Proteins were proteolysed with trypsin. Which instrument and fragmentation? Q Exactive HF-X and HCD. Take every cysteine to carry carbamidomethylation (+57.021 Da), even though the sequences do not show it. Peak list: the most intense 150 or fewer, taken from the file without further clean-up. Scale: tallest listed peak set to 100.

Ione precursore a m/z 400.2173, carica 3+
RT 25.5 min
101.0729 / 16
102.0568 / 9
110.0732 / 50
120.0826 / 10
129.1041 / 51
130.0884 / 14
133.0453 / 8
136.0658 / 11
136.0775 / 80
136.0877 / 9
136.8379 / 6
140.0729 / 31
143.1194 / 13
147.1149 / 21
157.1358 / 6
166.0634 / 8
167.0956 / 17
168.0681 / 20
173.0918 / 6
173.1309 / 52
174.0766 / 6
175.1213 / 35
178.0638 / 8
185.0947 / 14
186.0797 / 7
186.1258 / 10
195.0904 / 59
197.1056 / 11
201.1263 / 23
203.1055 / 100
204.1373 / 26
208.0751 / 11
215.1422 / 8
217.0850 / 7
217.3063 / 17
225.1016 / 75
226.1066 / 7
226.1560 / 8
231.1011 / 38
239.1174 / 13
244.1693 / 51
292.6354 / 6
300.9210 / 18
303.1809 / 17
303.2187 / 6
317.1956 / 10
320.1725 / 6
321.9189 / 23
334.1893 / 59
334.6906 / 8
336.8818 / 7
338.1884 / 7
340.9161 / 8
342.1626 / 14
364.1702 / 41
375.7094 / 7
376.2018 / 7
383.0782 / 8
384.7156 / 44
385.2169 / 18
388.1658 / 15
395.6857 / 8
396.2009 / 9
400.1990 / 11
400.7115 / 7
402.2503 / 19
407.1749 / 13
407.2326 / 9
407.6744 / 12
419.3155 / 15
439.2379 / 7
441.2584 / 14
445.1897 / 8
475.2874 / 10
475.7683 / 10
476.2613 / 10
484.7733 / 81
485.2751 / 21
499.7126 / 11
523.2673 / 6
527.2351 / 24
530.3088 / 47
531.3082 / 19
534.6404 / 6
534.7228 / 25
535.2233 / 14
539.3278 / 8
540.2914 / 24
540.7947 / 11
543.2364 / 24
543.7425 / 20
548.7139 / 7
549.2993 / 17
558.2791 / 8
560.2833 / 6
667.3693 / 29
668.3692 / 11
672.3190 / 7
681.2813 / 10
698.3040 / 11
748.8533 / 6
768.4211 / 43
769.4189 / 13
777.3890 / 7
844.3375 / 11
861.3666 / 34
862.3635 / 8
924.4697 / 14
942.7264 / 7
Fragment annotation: immonium Q (101.0729); immonium E (102.0568); immonium H (110.0732); y1 (175.1213); a2 (203.1055); b2 (231.1011); y2 (303.1809); y5²⁺ (334.1893); y5²⁺ M+1 (334.6906); y6-H2O²⁺ (375.7094); y6-NH3²⁺ (376.2018); y6²⁺ (384.7156); y6²⁺ M+1 (385.2169); y3 (402.2503); internal-SLTH (439.2379); y7²⁺ (441.2584); y8-H2O²⁺ (475.7683); y8-NH3²⁺ (476.2613); y8²⁺ (484.7733); y8²⁺ M+1 (485.2751); y4 (530.3088); y4 M+1 (531.3082); y9-H2O²⁺ (540.2914); y9-H2O²⁺ M+1 (540.7947); y9²⁺ (549.2993); y5 (667.3693); y5 M+1 (668.3692); y6 (768.4211); y6 M+1 (769.4189)
Proposed peptides: {"TESLTHQVQR": 0.99}
PTMs: none
Theoretical neutral mass: 1197.6102 Da
Matched intensity: 38%
Backbone bonds with an ion: 9 of 9
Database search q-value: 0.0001
Neutral mass: 1197.630 Da